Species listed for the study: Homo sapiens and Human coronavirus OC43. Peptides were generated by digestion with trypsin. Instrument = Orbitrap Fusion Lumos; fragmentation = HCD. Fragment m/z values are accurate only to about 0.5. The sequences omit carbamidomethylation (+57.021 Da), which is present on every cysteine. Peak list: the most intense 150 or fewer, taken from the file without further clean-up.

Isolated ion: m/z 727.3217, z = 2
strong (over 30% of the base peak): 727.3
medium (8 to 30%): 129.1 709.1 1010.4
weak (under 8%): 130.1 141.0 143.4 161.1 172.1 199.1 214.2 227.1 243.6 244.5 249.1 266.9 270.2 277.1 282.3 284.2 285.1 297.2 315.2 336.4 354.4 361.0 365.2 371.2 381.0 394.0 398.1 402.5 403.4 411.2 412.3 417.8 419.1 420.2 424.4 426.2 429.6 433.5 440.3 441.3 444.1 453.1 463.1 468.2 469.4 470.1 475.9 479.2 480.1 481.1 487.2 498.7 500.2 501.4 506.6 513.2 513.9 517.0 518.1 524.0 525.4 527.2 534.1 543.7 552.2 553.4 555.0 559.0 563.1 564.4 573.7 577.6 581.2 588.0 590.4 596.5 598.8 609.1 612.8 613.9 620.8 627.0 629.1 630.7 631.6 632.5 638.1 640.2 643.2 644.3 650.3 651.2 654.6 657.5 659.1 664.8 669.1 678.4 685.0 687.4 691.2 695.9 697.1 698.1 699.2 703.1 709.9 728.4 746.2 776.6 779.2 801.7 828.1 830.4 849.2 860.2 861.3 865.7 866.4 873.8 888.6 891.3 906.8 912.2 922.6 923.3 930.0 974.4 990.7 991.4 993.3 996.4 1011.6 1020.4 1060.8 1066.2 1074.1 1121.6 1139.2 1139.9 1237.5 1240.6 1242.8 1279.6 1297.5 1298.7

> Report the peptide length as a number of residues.
It has 16 residues.

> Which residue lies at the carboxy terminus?
Lysine (K).

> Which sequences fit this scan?
GVGTESGSESGSSNAK (confidence 99%)

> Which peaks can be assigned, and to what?
129.1 -> a2; 214.2 -> b3; 297.2 -> b4-H2O; 315.2 -> b4; 419.1 -> y4; 426.2 -> b5-H2O; 444.1 -> b5; 513.2 -> b6-H2O; 563.1 -> y6; 588.0 -> b7; 620.8 -> y13++; 650.3 -> y7; 779.2 -> y8; 866.4 -> y9; 891.3 -> b10; 923.3 -> y10; 993.3 -> y11-NH3; 1010.4 -> y11; 1240.6 -> y13; 1297.5 -> y14

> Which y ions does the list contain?
y4, y6, y7, y8, y9, y10, y11, y13 and y14.

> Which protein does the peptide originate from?
Small ribosomal subunit protein bS1m (MRPS28, Q9Y2Q9, Homo sapiens), residues 28 to 43.